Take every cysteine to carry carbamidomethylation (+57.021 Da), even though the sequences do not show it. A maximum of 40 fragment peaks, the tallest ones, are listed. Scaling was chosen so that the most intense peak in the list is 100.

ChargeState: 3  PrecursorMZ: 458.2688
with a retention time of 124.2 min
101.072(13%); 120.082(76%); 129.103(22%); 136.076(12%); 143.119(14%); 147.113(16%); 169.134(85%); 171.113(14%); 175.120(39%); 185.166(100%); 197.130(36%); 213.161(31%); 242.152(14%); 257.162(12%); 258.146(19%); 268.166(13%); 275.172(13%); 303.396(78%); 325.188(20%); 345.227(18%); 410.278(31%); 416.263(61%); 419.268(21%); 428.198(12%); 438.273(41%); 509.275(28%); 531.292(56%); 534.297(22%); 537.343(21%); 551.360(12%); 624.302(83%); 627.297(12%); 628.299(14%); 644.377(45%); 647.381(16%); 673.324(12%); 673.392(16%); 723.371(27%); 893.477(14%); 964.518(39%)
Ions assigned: y1 +K at 147.113, y2 +Q at 275.172, y4 +SF at 509.275, y5 +D at 624.302, y6 +V at 723.371, y8 +GL at 893.477, y9 +A at 964.518, b2 +LV at 213.161, b6 at 537.343, y1-H2O at 129.103, y2-H2O at 257.162, y2-NH3 at 258.146, a2 at 185.166, int. AGL at 242.152, int. PVA at 268.166, int. PVAG at 325.188, int. PVAGL at 438.273, imm Q at 101.072, imm F at 120.082
Peptide candidates: {"LVPVAGLVDSFQK": "almost certain"}
Mass error: +6.1 ppm
Share of listed intensity explained: 49%
Bonds covered: 9 of 12
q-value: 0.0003
Source protein: ATP synthase subunit d, mitochondrial (ATPsynD, Q24251)
Observed mass: 1371.785 Da

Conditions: Sample from Drosophila melanogaster. Digestion was done with trypsin. The technique used to fragment the peptides was HCD.